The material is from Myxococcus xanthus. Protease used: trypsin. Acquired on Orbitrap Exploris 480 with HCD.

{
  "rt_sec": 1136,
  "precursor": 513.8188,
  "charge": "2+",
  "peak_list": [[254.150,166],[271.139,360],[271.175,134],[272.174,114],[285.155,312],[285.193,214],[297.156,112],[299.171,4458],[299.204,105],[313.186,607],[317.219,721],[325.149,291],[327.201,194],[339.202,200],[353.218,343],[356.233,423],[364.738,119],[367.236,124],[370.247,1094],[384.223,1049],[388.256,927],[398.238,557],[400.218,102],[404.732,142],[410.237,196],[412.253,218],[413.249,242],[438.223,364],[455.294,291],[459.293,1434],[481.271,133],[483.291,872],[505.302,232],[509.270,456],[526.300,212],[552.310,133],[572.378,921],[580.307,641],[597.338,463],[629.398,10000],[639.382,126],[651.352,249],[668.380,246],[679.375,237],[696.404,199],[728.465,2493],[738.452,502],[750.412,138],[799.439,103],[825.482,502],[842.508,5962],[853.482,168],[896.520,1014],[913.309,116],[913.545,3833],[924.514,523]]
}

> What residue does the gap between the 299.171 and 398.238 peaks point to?
The separation is 99.067, consistent with valine (V) at residue mass 99.068.

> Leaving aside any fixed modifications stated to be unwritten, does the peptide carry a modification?
None.

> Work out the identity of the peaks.
  317.219 y3
  388.256 y4
  459.293 y5
  572.378 y6
  629.398 y7
  728.465 y8
  364.738 y8++
  842.508 y9
  913.545 y10
  299.171 b3
  398.238 b4
  639.382 b7
  370.247 y4-H2O
  825.482 y9-NH3
  413.249 y9-NH3++
  896.520 y10-NH3
  271.175 a3
  505.302 precursor-NH3++
  271.139 int(NVG)
  285.155 int(ANV)
  313.186 int(GLAA)
  327.201 int(LAAA)
  384.223 int(NVGL)

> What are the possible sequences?
IANVGLAAAVK
Assignment confidence: firm

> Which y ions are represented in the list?
y3, y4, y5, y6, y7, y8, y9 and y10.

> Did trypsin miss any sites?
There are none.

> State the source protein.
Alanine dehydrogenase (aldA, O68519), residues 325 to 335.